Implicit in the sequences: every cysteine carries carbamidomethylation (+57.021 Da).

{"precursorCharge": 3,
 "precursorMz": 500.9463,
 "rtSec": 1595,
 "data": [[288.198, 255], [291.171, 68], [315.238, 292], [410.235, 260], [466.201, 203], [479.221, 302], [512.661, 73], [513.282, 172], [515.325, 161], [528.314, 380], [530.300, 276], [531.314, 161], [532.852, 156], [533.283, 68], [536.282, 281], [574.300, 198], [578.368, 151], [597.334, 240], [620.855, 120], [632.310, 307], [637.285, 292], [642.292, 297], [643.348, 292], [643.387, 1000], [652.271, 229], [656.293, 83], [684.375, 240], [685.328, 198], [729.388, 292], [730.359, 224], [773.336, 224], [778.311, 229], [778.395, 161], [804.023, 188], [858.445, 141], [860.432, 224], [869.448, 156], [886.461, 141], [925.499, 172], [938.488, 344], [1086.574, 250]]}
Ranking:
* KLANTSNELNQIR | 90%
Mods: none | Chemical formula: C62H109N21O22 | Error: +7.6 ppm | Bond coverage: 6 of 12 | Source protein: Uncharacterized protein (Fjoh_1153, A5FKT6) | Observed mass: 1499.817 Da | Stretches of unproven order: K1-T5, N10-Q11, I12-R13
Fragment assignments: 288.198 y2; 530.300 y4; 643.387 y5; 886.461 y7; 528.314 b5; 729.388 b7; 858.445 b8; 513.282 y4-NH3; 869.448 y7-NH3; 410.235 b4-NH3; 597.334 b6-H2O

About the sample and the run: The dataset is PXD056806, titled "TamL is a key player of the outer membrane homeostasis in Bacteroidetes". Biological source: Flavobacterium johnsoniae. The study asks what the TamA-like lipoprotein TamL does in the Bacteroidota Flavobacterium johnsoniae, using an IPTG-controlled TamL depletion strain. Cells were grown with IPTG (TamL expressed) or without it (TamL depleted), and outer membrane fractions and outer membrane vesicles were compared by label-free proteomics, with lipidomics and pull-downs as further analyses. Recorded for this sample: medium: CYE medium. The sample was digested using trypsin. Spectra from timsTOF Pro.